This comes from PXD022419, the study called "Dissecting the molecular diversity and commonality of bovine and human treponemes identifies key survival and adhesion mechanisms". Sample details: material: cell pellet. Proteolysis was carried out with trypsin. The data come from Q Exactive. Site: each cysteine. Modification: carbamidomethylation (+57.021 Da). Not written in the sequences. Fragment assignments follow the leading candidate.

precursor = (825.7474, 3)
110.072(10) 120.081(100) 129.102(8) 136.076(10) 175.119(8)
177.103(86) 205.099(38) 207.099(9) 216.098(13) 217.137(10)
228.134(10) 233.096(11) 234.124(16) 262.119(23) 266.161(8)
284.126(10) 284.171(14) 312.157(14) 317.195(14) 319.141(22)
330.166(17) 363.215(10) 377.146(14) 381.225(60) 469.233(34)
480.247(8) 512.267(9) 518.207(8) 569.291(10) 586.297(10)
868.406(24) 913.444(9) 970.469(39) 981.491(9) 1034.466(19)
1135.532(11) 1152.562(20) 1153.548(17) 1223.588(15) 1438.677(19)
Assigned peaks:
136.076  Imm-Y
175.119  y1
317.195  y3
480.247  b5-H2O
586.297  y6-CH4SO
913.444  y10-CH4SO
970.469  y11-CH4SO
1034.466  y11
Putative peptide: ADTPLYPADTIAVIGGGNVAM[+15.9949]DAAR (60%); or other (40%)
Observed mass: 2474.220 Da
Probably mixed in: GFNFDLTMINTAGNINNQMPHK, 3+, precursor 826.40. Ions: b2 205.099, y2 284.171, b3 319.141, y3 381.225, y4 512.267, y7 868.406, y8 981.491, y10 1152.562, y11 1223.588, y13 1438.677